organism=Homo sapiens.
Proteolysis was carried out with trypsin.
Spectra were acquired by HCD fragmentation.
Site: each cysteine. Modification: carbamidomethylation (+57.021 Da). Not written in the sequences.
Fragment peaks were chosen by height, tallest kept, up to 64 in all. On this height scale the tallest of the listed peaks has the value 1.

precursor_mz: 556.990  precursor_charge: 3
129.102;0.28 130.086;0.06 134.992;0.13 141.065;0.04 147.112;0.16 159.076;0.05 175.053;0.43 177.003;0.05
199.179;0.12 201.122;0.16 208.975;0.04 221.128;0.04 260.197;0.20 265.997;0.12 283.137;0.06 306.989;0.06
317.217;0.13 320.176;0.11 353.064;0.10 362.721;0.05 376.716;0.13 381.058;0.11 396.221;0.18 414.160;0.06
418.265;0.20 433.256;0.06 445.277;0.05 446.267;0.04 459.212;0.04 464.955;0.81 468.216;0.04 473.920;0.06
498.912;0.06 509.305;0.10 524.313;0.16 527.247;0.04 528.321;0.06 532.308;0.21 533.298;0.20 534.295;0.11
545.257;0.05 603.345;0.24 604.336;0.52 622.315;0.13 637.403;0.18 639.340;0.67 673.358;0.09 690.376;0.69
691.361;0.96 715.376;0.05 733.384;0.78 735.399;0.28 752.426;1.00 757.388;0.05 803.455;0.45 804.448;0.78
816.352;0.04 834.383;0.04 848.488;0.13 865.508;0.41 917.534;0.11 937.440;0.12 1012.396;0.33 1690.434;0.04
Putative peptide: DLKPANLLISASGQ(+0.98)LK
How sure: moderate, 70%
Could also be: DLKPANLLISASGQLK selected as M+1 (very weak, 25%)
The 1 Da shift has two readings: isotope or deamidation.
Protein's organism: Homo sapiens | Neutral mass: 1667.948 Da
Peak labels under the best match: y1 = 147.11 | y2 = 260.20 | y4 = 446.27 | y5 = 533.30 | y6 = 604.34 | y7 = 691.36 | y8 = 804.45 | y9 = 917.53 | b6 = 639.34 | b6++ = 320.18 | b7 = 752.43 | b7++ = 376.72 | b8 = 865.51 | b8++ = 433.26 | y1-H2O = 129.10 | y1-NH3 = 130.09 | y7-H2O = 673.36 | b6-NH3 = 622.32 | b7-NH3 = 735.40 | b8-NH3 = 848.49 | b10-H2O++ = 524.31 | b12-H2O++ = 603.35 | a2 = 201.12 | internal SA-H2O = 141.07 | internal SA = 159.08 | internal PANL = 396.22 | internal PANLL = 509.31